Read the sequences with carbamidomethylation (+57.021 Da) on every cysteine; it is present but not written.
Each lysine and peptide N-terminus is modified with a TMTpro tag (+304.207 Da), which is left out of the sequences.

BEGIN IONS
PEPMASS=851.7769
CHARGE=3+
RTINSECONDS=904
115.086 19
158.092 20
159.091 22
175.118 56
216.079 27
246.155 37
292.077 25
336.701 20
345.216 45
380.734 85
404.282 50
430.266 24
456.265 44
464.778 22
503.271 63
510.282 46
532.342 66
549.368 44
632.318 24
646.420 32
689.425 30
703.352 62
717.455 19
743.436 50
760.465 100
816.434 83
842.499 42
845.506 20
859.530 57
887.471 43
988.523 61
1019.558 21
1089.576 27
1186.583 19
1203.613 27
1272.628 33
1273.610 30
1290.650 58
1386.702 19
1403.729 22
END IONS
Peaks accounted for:
| m/z | ion |
|---|---|
| 175.118 | y1 |
| 246.155 | y2 |
| 503.271 | y4 |
| 632.318 | y5 |
| 703.352 | y6 |
| 816.434 | y7 |
| 887.471 | y8 |
| 988.523 | y9 |
| 1089.576 | y10 |
| 1203.613 | y11 |
| 1290.650 | y12 |
| 1403.729 | y13 |
| 404.282 | b1 |
| 532.342 | b2 |
| 689.425 | b3 |
| 345.216 | b3 2+ |
| 760.465 | b4 |
| 380.734 | b4 2+ |
| 859.530 | b5 |
| 430.266 | b5 2+ |
| 1019.558 | b6 |
| 510.282 | b6 2+ |
| 158.092 | y1-NH3 |
| 1186.583 | y11-NH3 |
| 1272.628 | y12-H2O |
| 1273.610 | y12-NH3 |
| 1386.702 | y13-NH3 |
| 336.701 | b3-NH3 2+ |
| 743.436 | b4-NH3 |
| 842.499 | b5-NH3 |
| 292.077 | CM internal |
| 159.091 | W immonium |
Best hit: VQR(cit)AVCMLSNTTAIAEAWAR - 90%
Elemental formula: C103[13C]7H182N30[15N]2O33S2; Mass error: -2.9 ppm; Residues the ladder does not order: A17-W18

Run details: The sample analysed here came from Homo sapiens. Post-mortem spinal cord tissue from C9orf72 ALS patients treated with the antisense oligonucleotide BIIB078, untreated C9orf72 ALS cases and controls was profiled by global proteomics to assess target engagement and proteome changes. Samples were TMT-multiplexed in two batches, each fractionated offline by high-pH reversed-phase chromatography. Experimental condition: run type: fraction series; material: spinal cord tissue; extract: high-pH reversed-phase peptide fraction; fraction: 25. Digestion of the proteins employed trypsin. Run on Orbitrap Astral, fragmented with HCD.